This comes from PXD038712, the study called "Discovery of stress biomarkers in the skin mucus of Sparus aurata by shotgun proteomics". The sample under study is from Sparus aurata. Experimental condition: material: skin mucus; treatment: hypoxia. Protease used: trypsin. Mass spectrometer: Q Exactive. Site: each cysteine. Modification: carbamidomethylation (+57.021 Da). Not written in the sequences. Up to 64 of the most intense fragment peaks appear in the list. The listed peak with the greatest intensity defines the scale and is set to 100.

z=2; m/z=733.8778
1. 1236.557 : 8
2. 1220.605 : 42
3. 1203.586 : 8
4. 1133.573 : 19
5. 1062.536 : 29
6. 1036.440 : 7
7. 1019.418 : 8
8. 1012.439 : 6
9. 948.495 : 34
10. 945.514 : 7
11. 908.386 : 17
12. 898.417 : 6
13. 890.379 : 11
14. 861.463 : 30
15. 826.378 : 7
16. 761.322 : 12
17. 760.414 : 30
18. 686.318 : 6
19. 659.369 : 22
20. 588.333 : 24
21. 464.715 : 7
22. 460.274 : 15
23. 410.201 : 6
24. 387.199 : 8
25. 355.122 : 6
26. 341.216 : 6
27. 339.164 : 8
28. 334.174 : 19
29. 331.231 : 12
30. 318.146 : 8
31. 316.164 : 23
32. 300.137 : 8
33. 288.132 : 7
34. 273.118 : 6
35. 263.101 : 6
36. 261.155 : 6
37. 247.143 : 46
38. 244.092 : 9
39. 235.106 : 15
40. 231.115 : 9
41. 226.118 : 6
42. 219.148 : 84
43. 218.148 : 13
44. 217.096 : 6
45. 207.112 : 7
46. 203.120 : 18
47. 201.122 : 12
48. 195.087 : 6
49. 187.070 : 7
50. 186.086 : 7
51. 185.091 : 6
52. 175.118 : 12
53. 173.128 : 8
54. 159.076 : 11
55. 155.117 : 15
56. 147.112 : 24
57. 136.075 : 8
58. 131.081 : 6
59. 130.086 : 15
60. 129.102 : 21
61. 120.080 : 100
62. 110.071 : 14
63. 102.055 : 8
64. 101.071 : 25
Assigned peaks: 147.112 y1+ +K; 218.148 y2+ +A; 331.231 y3+ +L; 460.274 y4+ +E; 588.333 y6+ +GA; 659.369 y7+ +A; 760.414 y8+ +T; 861.463 y9+ +T; 948.495 y10+ +S; 1062.536 y11+ +N; 1133.573 y12+ +A; 1220.605 y13+ +S; 247.143 b2+ +VF; 334.174 b3+ +S; 129.102 y1-H2O+; 130.086 y1-NH3+; 201.122 y2-NH3+; 1203.586 y13-NH3+; 316.164 b3-H2O+; 387.199 b4-H2O+; 219.148 a2+; 131.081 internal SA-CO; 159.076 internal SA; 186.086 internal AN; 207.112 internal FS-CO; 217.096 internal FS-H2O; 235.106 internal FS; 273.118 internal SAN; 102.055 imm E; 120.080 imm F
Best match: VFSANSTTAGAELAK
Estimated confidence: firm, 99%
Calculated monoisotopic mass: 1465.7413 Da
Matched intensity: 69%
Bond coverage: 12 of 14
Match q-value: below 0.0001
Protein: Phosphoribosyl pyrophosphate synthetase associated protein 1 (PRPSAP1, A0A671VCA6)
Protein's organism: Sparus aurata
Stretches of unproven order: V1-F2, G10-A11